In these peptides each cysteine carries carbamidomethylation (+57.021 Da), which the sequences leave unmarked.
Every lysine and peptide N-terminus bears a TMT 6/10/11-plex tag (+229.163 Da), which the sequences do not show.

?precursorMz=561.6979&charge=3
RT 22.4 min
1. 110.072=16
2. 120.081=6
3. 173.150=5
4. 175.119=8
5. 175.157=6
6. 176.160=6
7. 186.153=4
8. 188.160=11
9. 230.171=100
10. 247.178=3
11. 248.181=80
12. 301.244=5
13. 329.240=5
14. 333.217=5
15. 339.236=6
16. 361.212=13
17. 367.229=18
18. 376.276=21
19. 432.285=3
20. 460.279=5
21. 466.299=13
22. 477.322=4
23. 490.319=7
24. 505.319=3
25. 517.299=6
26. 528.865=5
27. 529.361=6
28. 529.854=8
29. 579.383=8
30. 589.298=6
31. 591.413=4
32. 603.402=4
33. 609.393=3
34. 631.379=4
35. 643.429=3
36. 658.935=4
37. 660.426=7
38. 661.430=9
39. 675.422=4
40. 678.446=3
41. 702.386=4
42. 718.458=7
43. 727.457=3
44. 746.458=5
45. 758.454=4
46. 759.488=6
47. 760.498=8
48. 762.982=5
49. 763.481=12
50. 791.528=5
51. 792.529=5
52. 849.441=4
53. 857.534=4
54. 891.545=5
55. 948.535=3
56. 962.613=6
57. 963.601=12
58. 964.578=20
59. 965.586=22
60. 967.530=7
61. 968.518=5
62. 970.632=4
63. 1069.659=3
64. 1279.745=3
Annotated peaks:
  376.276 y1 +K
  505.319 y2 +Q(+0.98)
  658.935 y7^2
  367.229 b1 +H
  579.383 b3 +LV
  339.236 a1
  110.072 imm(H)
  230.171 tag ion
Likeliest peptide: HLVEIKQ(+0.98)K
Estimated probability: 45%
Alternative assignments: other [55%]
Neutral mass: 1682.072 Da

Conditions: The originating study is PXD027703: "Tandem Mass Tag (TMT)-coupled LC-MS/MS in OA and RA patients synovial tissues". Sample species: Homo sapiens. Experimental condition: run type: fraction series; material: synovial tissue; mixed groups: rheumatoid arthritis pools and osteoarthritis pools; extract: high pH reversed-phase peptide fraction. The proteins underwent trypsin digestion. MS/MS on Q Exactive, fragmentation by HCD.